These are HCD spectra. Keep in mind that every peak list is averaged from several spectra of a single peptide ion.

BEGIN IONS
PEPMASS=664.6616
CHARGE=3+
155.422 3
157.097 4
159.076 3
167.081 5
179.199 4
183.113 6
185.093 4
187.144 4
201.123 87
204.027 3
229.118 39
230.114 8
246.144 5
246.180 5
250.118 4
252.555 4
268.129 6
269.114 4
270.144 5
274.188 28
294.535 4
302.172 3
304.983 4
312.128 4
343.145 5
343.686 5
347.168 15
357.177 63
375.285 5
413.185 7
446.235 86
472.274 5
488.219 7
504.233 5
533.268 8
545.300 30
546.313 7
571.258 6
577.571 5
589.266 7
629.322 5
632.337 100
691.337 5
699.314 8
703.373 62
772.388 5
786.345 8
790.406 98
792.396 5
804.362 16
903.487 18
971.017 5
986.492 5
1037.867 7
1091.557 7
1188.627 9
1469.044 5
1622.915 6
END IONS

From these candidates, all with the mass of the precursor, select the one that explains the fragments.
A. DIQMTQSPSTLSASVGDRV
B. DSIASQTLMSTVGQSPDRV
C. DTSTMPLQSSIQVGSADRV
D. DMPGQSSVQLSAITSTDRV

Chosen: A (DIQMTQSPSTLSASVGDRV). Matches (b and y ions) = 14 for A, 1 for B, 2 for C and 1 for D.

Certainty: 99%
Peak labels: 157.097: VG internal | 159.076: SA internal | 167.081: SP-H2O internal | 185.093: SP internal | 201.123: a2 | 229.118: b2 | 230.114: TQ internal | 274.188: y2 | 302.172: STL internal | 357.177: b3 | 446.235: y4 | 488.219: b4 | 545.300: y5 | 571.258: b5-H2O | 589.266: b5 | 629.322: y13-H2O²⁺ | 632.337: y6 | 699.314: b6-H2O | 703.373: y7 | 772.388: y8-H2O | 786.345: b7-H2O | 790.406: y8 | 804.362: b7 | 903.487: y9 | 1091.557: y11 | 1188.627: y12